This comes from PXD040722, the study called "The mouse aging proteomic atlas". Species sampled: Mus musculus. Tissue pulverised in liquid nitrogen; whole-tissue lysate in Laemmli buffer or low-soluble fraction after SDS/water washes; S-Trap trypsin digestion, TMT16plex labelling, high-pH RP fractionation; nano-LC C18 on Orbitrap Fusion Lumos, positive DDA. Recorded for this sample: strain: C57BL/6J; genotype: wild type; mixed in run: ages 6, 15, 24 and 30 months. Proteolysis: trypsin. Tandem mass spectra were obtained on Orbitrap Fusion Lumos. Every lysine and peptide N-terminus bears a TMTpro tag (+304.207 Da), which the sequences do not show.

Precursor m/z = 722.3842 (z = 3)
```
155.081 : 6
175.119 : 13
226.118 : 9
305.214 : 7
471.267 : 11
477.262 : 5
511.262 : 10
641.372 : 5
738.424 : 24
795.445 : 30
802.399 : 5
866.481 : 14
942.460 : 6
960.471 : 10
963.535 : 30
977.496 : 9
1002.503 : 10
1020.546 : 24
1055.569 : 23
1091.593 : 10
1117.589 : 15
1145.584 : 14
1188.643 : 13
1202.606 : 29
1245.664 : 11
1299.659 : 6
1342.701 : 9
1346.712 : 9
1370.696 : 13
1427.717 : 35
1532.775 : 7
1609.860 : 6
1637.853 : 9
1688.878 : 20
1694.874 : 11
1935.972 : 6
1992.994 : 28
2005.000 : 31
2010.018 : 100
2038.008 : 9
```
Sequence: GDRGETGPAGPAGPIGPAGAR
Probability: 99%
PTMs: only the fixed ones
Chemical formula: C85[13C]7H150N28[15N]2O30
Theoretical neutral mass: 2164.1310 Da
Bonds covered: 15 of 20
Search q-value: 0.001
Species: Mus musculus
Precursor neutral mass: 2164.131 Da
Termini: one end was not made by the enzyme
Order not fixed by the main ion series: G1-D2, G4-E5, P17-A20
Fragment annotation: 175.119 is y1 +R, 471.267 is y5, 641.372 is y7 +IG, 738.424 is y8 +P, 795.445 is y9 +G, 866.481 is y10 +A, 963.535 is y11 +P, 1091.593 is y13 +AG, 1188.643 is y14 +P, 1245.664 is y15 +G, 1346.712 is y16 +T, 1532.775 is y18 +GE, 1688.878 is y19 +R, 477.262 is b2 +GD, 977.496 is b7, 1145.584 is b9 +PA, 1202.606 is b10 +G, 1299.659 is b11 +P, 1370.696 is b12 +A, 1427.717 is b13 +G, 1637.853 is b15 +PI, 1694.874 is b16 +G, 511.262 is y6-NH3, 802.399 is b5-NH3, 960.471 is b7-NH3, 1117.589 is a9, 1342.701 is a12, 1609.860 is a15, 155.081 is internal GP, 226.118 is internal GPA, 305.214 is intact tag